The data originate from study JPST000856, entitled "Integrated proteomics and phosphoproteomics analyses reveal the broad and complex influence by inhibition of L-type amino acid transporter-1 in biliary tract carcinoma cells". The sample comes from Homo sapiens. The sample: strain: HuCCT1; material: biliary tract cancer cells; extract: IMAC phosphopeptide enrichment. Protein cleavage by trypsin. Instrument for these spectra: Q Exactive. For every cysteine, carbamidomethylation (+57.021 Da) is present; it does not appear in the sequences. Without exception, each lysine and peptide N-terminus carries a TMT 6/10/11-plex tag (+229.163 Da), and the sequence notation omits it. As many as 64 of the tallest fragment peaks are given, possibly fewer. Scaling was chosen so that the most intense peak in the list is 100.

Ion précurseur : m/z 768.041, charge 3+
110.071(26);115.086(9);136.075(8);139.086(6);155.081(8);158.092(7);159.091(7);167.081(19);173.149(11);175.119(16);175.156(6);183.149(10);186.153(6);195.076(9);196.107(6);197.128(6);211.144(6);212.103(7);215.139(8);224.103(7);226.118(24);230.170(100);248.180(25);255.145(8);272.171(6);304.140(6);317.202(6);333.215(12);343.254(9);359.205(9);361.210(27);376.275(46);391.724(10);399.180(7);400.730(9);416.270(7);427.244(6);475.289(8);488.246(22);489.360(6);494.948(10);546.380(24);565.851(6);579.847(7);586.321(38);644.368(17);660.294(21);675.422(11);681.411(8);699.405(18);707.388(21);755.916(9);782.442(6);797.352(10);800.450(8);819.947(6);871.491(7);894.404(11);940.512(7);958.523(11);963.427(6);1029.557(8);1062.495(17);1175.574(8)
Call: MPQLTASAIVS[+79.9663]PHGDESPR
Probability correct: 99%
Alternative assignments: n/a
Molecular formula: C92[13C]4H158N26[15N]O34PS
Explained intensity: 50%
Neutral mass: 2301.101 Da
Residues whose order the peaks leave open: P2-Q3, I9-S11, G14-D15
Marked peaks:
mz,ion
110.071,immonium H
158.092,y_1-17
175.119,y_1
230.170,cleaved tag
255.145,y_2-17
272.171,y_2
333.215,a_1
359.205,y_3
361.210,b_1
399.180,y_7(2+)
488.246,y_4
586.321,b_3
660.294,y_6
699.405,b_4
782.442,b_5-18
797.352,y_7
800.450,b_5
871.491,b_6
894.404,y_8
940.512,b_7-18
958.523,b_7
963.427,y_9-98
1029.557,b_8
1062.495,y_10-98
1175.574,y_11-98